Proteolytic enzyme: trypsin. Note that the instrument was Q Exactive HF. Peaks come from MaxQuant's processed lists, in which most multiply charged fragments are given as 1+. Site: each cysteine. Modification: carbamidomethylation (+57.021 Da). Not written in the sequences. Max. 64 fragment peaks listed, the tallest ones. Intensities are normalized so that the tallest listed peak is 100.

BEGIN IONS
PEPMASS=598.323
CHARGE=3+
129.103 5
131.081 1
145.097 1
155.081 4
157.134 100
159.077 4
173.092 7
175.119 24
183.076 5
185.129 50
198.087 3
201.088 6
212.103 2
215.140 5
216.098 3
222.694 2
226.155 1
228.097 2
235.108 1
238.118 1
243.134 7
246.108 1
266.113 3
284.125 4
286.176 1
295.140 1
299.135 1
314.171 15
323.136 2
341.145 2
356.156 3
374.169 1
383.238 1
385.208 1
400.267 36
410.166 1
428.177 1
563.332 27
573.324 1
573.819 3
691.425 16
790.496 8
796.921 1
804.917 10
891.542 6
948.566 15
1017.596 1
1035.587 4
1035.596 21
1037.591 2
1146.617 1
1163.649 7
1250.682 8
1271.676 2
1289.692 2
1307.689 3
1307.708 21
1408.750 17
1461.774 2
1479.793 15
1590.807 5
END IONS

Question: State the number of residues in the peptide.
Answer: Peptide length = 17 residues.

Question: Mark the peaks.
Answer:
131.081 → int TG-CO
145.097 → int AT-CO
155.081 → int AT-H2O
157.134 → a2
159.077 → int TG
173.092 → int AT
175.119 → y1
183.076 → int EA-H2O
185.129 → b2
198.087 → int SQ-H2O
201.088 → int EA
215.140 → int LE-CO
216.098 → int SQ
226.155 → int PK
228.097 → int TGS-H2O
243.134 → int LE
246.108 → int TGS
286.176 → a3
314.171 → b3
374.169 → int TGSQ
383.238 → y3-NH3
385.208 → b4
400.267 → y3
563.332 → y4
573.324 → y10-H2O^2+
573.819 → y10-NH3^2+
691.425 → y5
790.496 → y6
804.917 → y15^2+
891.542 → y7
948.566 → y8
1035.596 → y9
1146.617 → y10-NH3
1163.649 → y10
1250.682 → y11
1289.692 → y12-H2O
1307.708 → y12
1408.750 → y13
1461.774 → y14-H2O
1479.793 → y14

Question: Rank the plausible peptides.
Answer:
- ALEATGSQSGTVKYPKR: 0.99

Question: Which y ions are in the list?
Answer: y1, y3, y4, y5, y6, y7, y8, y9, y10, y11, y12, y13, y14 and y15.

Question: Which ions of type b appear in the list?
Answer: b2, b3 and b4.

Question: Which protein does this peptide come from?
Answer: Peptidyl-prolyl cis-trans isomerase (BJF96_g9547, A0A2J8BQY5), residues 157 to 173.